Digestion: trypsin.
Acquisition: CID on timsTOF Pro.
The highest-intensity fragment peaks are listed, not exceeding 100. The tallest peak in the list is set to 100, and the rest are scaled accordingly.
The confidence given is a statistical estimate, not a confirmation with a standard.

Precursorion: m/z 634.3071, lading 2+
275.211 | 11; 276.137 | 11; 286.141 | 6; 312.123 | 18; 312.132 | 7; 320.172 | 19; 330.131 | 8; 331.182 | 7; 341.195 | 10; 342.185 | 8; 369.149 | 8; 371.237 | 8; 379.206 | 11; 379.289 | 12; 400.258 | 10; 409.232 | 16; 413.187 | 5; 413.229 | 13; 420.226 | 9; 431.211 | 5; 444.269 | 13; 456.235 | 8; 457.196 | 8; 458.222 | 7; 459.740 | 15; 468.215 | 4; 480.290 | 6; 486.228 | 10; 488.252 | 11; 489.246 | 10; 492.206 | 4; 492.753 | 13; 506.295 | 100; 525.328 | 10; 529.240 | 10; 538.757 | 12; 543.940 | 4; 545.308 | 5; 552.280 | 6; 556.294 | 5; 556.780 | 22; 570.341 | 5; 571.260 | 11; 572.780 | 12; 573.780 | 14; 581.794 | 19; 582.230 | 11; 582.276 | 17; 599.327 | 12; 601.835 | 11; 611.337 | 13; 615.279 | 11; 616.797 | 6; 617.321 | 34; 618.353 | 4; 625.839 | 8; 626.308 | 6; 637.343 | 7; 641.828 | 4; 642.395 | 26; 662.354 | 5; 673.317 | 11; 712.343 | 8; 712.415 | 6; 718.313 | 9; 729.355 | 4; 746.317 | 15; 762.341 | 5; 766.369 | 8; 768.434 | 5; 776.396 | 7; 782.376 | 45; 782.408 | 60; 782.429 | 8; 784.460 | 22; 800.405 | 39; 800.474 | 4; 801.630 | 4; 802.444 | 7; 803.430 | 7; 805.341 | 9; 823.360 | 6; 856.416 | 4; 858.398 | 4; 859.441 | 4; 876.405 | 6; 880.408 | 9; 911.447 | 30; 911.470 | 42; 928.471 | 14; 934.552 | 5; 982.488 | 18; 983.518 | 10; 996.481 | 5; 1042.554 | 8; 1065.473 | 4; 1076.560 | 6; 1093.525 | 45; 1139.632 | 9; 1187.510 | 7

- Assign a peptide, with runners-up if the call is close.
  GVEAEFEPHPR
How sure: near certain

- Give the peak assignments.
  409.232 y3, 506.295 y4, 782.408 y6, 911.447 y7, 456.235 y7++, 982.488 y8, 286.141 b3, 486.228 b5, 762.341 b7, 617.321 y5-H2O, 1093.525 y9-H2O, 468.215 b5-H2O, 615.279 b6-H2O

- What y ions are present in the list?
  y3, y4, y6, y7 and y8.

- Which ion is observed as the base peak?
  The ion observed at m/z 506.295 is y4. It represents the last 4 residues (PHPR), charge 1+.

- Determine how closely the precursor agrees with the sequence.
  With a calculated m/z of 634.3069, the error comes to +0.3 ppm.

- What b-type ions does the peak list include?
  b3, b5 and b7.